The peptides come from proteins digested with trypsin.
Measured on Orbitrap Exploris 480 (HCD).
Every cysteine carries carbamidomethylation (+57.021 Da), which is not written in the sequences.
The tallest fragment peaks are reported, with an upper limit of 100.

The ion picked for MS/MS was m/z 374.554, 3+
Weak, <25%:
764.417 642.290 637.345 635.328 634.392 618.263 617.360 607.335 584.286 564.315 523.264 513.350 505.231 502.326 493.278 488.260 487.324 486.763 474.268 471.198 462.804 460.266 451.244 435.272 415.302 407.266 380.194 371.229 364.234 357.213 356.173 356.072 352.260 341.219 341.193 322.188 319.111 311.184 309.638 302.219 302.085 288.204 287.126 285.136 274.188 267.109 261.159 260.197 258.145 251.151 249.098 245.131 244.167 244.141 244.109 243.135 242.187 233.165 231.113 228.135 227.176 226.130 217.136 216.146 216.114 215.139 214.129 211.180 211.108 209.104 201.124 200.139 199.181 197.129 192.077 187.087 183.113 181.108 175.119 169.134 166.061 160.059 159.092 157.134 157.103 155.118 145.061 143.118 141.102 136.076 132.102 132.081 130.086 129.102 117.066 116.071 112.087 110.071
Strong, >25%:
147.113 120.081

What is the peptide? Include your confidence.
RSPFFINLK
Estimated probability: 99%

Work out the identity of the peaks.
ion	m/z
y1 +K	147.113
y2 +L	260.197
y4 +IN	487.324
y4 2+	244.167
y5 +F	634.392
y6 3+ +F	261.159
b2 +RS	244.141
b3 +P	341.193
b4 +F	488.260
b5 +F	635.328
y1-H2O	129.102
y1-NH3	130.086
y2-H2O	242.187
y3-NH3	357.213
y5-NH3	617.360
y8-H2O 2+	474.268
b2-H2O	226.130
a2	216.146
a4	460.266
a5	607.335
IN-CO internal	200.139
PF-CO internal	217.136
IN internal	228.135
PF internal	245.131
INL internal	341.219
imm. R-NH3	112.087
imm. F	120.081
Probably mixed in: FAHFDLEIK, charge 3, m/z 373.87; its peaks: b3 356.173, y4 502.326, b5 618.263, y6 764.417